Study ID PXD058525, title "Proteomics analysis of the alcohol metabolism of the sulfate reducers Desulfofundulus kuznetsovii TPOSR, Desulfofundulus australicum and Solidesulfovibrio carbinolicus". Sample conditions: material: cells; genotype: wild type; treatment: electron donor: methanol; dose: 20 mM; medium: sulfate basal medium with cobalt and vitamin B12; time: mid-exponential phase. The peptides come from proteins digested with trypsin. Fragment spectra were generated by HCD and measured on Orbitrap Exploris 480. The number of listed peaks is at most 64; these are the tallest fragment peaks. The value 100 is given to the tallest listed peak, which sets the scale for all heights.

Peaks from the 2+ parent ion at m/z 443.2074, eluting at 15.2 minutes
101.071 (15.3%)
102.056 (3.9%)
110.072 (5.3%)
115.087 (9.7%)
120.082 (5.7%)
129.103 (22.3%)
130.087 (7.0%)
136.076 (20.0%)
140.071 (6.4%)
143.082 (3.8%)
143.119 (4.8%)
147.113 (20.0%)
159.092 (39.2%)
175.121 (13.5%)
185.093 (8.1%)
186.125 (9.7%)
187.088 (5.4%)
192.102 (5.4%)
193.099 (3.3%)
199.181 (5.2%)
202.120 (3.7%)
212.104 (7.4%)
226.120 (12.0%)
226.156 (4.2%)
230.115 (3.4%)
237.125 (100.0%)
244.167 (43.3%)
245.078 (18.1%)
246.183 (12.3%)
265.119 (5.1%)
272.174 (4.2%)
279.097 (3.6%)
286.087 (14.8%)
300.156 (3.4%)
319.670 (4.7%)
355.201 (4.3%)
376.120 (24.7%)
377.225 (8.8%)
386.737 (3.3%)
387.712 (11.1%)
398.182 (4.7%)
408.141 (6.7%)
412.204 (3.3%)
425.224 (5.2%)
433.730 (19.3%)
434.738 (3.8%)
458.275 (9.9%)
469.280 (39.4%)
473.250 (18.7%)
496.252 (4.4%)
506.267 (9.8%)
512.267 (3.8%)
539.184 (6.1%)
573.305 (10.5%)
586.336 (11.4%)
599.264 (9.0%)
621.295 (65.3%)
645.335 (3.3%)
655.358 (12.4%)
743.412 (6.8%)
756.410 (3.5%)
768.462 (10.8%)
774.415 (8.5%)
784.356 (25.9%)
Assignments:
* 147.113 = y1 +K
* 246.183 = y2 +V
* 377.225 = y3 +M
* 506.267 = y4 +E
* 621.295 = y5 +D
* 784.356 = y6 +Y
* 265.119 = b2 +TY
* 129.103 = y1-H2O
* 130.087 = y1-NH3
* 237.125 = a2
* 376.120 = internal-DEM
* 408.141 = internal-YDE
* 539.184 = internal-YDEM
* 102.056 = E immonium
* 136.076 = Y immonium
Candidate peptides:
#1 TYDEMVK, 0.99
Calculated monoisotopic mass: 884.3950 Da | From protein: Aldehyde oxidoreductase (C3Y92_17455, A0A4P6HNU9) | Residues: 730-736 | Observed mass: 884.400 Da